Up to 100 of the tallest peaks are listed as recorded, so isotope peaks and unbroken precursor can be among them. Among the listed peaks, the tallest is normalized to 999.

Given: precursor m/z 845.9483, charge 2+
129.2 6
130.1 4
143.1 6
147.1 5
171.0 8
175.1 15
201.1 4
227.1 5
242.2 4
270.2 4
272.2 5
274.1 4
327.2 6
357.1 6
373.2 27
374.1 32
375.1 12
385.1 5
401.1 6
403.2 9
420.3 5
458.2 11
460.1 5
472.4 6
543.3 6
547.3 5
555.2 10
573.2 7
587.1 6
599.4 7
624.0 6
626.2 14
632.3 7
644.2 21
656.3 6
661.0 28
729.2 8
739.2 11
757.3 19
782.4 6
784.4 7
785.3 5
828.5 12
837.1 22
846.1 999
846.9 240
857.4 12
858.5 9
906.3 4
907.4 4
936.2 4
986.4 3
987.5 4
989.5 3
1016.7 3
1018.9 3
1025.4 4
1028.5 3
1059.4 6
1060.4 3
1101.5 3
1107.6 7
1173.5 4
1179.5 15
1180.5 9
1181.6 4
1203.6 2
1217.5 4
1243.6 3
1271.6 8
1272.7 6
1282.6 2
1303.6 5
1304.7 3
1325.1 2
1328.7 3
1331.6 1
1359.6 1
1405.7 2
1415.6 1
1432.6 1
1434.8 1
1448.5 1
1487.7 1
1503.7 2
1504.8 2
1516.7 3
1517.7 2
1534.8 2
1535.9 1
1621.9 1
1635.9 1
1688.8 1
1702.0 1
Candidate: AVAEGRAEQFLVGTSR
Assignment confidence: secure, 99%
Runners-up: nothing close
Calculated mass: 1689.8798 Da | Precursor error: +1.3 ppm | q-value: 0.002 | Organism: Mus musculus | Stretches of unproven order: A1-V2, G5-R6, A7-E8, Q9-F10, L11-V12, T14-S15
Explained peaks:
143.1 a2
171.0 b2
175.1 y1
242.2 b3
403.2 y4-NH3
420.3 y4
632.3 y6
661.0 y12(2+)
784.4 b8
785.3 b8+i
837.1 precursor-H2O(2+)
907.4 y8
1059.4 b10
1060.4 b10+i
1107.6 y10
1271.6 b12
1272.7 b12+i
1303.6 y12-NH3
1304.7 y12-NH3+i
1328.7 b13
1432.6 y13-NH3
1503.7 y14-NH3
1504.8 y14-NH3+i
1516.7 b15
1517.7 b15+i

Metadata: Enzymatic digestion was performed using trypsin. For these measurements the instrument was Orbitrap Fusion and fragmentation was done by HCD. Low-resolution MS/MS; allow 0.5 m/z on fragment masses.